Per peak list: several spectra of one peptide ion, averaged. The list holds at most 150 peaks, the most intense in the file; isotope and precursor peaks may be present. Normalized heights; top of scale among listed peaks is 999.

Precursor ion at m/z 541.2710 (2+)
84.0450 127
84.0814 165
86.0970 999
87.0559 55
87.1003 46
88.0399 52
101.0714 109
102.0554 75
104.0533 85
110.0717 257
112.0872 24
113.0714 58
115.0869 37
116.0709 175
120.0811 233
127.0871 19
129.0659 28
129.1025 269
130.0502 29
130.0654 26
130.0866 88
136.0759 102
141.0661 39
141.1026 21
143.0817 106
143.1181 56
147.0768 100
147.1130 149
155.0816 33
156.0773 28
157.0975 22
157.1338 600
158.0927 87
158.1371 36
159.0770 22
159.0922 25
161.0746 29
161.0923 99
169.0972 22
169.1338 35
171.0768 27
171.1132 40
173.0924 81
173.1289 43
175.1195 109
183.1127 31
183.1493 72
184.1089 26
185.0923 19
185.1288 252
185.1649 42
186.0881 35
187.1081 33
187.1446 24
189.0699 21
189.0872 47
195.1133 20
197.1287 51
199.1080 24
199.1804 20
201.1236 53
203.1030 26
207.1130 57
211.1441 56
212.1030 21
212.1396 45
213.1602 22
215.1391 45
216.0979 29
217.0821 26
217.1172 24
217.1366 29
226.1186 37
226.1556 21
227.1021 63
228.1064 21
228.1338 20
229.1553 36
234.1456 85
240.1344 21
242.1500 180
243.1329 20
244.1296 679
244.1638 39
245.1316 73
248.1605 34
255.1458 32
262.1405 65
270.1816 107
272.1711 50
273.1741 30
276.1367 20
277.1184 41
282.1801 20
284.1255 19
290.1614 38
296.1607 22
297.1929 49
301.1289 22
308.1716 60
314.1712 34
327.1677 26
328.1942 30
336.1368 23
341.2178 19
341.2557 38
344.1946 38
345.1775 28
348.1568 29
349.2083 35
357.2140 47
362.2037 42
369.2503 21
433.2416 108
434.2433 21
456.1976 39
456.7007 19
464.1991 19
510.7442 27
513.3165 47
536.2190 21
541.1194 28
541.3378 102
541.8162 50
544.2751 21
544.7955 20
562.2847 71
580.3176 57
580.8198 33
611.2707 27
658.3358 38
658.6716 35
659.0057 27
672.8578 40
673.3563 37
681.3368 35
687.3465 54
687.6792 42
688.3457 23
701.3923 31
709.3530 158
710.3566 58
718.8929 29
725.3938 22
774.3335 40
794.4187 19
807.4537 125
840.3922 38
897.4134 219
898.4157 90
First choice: ALGMFEAQSK [99%]
PTMs: none
Formula: C47H76N12O15S
Calculated mass: 1080.5274 Da
Matched intensity: 44%
Taxon: Escherichia coli
Order taken from the database: A1-L2
Peak annotations: 86.0970 = immonium L/I; 157.1338 = a2; 129.1025 = y1-H2O; 185.1288 = b2; 120.0811 = immonium F; 897.4134 = y8; 242.1500 = b3; 84.0814 = immonium K-NH3; 709.3530 = y6; 147.1130 = y1; 84.0450 = immonium E-H2O; 101.0714 = immonium Q; 433.2416 = y4; 898.4157 = y8 isotope; 130.0866 = y1-NH3; 104.0533 = immonium M; 234.1456 = y2; 102.0554 = immonium E; 562.2847 = y5; 710.3566 = y6 isotope; 87.1003 = immonium L/I isotope; 362.2037 = y3; 344.1946 = y3-H2O; 840.3922 = y7; 158.1371 = a2 isotope; 348.1568 = int FEA; 345.1775 = y3-NH3; 217.1172 = y2-NH3; 336.1368 = int GMF; 434.2433 = y4 isotope; 544.2751 = y5-H2O

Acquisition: The sample was taken from Escherichia coli. Acquired with HCD fragmentation.